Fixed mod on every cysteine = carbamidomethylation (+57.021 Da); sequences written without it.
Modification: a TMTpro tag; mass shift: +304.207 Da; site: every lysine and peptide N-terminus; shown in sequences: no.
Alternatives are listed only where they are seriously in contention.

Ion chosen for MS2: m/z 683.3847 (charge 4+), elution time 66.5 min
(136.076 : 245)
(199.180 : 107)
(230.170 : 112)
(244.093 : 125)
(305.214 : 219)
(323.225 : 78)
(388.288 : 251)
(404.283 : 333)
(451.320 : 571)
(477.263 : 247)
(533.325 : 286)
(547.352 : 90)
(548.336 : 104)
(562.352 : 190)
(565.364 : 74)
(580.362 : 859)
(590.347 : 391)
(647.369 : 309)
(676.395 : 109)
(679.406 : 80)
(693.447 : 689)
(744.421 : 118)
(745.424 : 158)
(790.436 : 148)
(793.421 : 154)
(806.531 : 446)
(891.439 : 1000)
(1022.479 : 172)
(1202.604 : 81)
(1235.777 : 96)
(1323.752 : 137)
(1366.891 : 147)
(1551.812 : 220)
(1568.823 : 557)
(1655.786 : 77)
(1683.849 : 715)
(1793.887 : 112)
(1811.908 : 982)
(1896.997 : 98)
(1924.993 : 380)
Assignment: VENEDMNKDQILLEK
Confidence in the match: very strong
Chemical formula: C100[13C]21H203N23[15N]6O38S
Calculated mass: 2729.5091 Da
Precursor mass error: +0.2 ppm
Cleavages seen: 12 of 14
Residues the ladder does not order: E4-D5, N7-K8
Assigned peaks: 244.09 internal EN, 305.21 tag ion, 404.28 b1, 451.32 y1, 533.33 b2, 547.35 internal NK, 548.34 internal KD, 562.35 y2-H2O, 580.36 y2, 647.37 b3, 676.40 internal KDQ, 693.45 y3, 790.44 internal NKDQ, 793.42 internal DMNK, 806.53 y4, 891.44 b5, 1022.48 b6, 1568.82 b8, 1683.85 b9, 1793.89 b10-H2O, 1811.91 b10, 1897.00 a11, 1924.99 b11

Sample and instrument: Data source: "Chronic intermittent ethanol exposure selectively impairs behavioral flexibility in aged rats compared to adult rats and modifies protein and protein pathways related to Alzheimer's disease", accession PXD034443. Taxonomy: Rattus norvegicus. Recorded for this sample: material: hippocampus; time: young adult (8 weeks old at start); tmt mix: ethanol gavage and water gavage rats; fraction: 20. The digestion used trypsin. Instrument = Q Exactive HF.